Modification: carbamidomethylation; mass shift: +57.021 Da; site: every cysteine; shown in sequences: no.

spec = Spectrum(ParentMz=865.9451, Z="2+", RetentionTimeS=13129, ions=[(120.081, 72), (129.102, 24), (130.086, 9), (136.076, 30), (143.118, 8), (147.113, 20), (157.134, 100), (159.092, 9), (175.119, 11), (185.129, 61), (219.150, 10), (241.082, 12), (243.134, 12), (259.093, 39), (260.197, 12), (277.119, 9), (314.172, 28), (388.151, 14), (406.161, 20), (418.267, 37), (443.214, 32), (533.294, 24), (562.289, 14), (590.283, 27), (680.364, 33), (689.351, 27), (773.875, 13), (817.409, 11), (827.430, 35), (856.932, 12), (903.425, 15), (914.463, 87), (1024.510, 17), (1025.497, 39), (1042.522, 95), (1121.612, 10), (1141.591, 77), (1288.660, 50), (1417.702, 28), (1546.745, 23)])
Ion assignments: 147.113 (y_1); 260.197 (y_2); 418.267 (y_4); 533.294 (y_5); 680.364 (y_6); 827.430 (y_7); 914.463 (y_8); 1042.522 (y_9); 1141.591 (y_10); 1288.660 (y_11); 1417.702 (y_12); 1546.745 (y_13); 773.875 (y_13 2+); 185.129 (b_2); 314.172 (b_3); 443.214 (b_4); 590.283 (b_5); 689.351 (b_6); 817.409 (b_7); 129.102 (y_1-H2O); 130.086 (y_1-NH3); 1024.510 (y_9-H2O); 1025.497 (y_9-NH3); 562.289 (y_10-H2O 2+); 157.134 (a_2); 856.932 (p-H2O 2+); 241.082 (int(EE-H2O)); 243.134 (int(IE)); 259.093 (int(EE)); 277.119 (int(EF)); 388.151 (int(EEF-H2O)); 406.161 (int(EEF)); 120.081 (imm(F))
Matches:
* AIEEFVQSFFDGTLK: near certain, 99%
PTMs: none
Precursor mass error: +11.2 ppm
Backbone bonds with an ion: 12 of 14
Residues the ladder does not order: A1-I2, G12-T13

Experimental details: Species: Bombyx mori. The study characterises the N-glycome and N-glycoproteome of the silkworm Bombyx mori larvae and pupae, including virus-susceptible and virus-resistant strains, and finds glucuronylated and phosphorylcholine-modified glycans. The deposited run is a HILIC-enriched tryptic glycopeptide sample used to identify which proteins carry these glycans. Sample conditions: extract: HILIC glycopeptide enrichment, trypsin in-solution digest. Protein cleavage by trypsin. The mass spectrometer used was Q Exactive HF, with HCD as the fragmentation method.